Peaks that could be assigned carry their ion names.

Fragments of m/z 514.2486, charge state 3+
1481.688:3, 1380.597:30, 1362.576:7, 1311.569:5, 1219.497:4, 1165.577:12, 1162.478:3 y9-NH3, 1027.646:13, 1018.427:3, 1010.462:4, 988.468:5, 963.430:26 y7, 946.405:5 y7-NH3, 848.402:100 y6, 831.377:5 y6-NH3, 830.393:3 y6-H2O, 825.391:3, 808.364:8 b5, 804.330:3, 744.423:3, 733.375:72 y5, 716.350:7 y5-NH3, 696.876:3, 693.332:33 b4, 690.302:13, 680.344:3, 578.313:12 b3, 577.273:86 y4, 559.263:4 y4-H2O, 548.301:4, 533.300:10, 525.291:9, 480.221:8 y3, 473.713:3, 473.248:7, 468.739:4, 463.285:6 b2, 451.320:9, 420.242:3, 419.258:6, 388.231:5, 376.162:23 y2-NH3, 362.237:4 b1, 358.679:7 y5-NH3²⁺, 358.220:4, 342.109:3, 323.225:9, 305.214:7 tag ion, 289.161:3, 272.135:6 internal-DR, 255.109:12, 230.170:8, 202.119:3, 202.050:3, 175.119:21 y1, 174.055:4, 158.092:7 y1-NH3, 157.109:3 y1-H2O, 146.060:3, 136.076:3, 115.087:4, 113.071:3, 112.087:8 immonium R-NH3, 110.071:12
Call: (+304.21)-GTDDDRPSW(+31.99)R
Est. probability: 0.90
Mods: a TMTpro tag on the N-terminus and dioxidation on W9
Formula: C57[13C]7H98N18[15N]2O24
Monoisotopic mass: 1539.7238 Da
Precursor error: +0.1 ppm
Intensity explained: 66%
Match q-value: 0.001
Protein: Eukaryotic translation initiation factor 3 subunit A (Eif3a, P23116)
Position in protein: 981-990
Species: Mus musculus
Order taken from the database: S8-W9

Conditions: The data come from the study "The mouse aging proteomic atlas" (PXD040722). The origin of the sample is Mus musculus. For digestion, trypsin was used. Instrument used: Orbitrap Fusion Lumos.